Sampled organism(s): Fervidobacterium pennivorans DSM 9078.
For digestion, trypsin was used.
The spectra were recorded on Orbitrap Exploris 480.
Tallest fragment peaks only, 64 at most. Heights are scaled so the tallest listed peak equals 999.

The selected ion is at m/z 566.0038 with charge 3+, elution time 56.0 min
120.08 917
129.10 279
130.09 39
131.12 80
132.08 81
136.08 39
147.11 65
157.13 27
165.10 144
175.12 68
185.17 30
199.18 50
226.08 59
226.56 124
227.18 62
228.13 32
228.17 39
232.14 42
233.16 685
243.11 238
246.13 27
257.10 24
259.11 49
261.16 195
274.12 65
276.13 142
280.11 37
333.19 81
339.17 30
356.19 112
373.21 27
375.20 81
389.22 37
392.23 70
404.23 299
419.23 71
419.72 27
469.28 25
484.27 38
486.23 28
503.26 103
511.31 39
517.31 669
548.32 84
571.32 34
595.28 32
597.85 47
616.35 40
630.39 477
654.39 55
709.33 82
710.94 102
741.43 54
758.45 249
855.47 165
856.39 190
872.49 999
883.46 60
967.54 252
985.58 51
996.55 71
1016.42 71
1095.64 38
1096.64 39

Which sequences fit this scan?
FQLLVKPLRPMPEK
Certainty: near certain, 99%

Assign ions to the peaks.
y(1) = 147.11 | y(3) = 373.21 | y(8) = 967.54 | y(8)++ = 484.27 | y(9) = 1095.64 | y(9)++ = 548.32 | y(10)++ = 597.85 | y(11)++ = 654.39 | b(2) = 276.13 | b(3) = 389.22 | y(1)-H2O = 129.10 | y(1)-NH3 = 130.09 | y(4)-H2O = 486.23 | b(2)-NH3 = 259.11 | imm(F) = 120.08 | y(9) isotope = 1096.64
Probable second peptide in the scan: FINQIIATGR [z=2] - y(1) = 175.12 | y(2) = 232.14 | b(2) = 261.16 | y(3) = 333.19 | b(3) = 375.20 | y(4) = 404.23 | b(4) = 503.26 | y(5) = 517.31 | b(5) = 616.35 | y(6) = 630.39 | y(7) = 758.45 | y(8) = 872.49 | y(9) = 985.58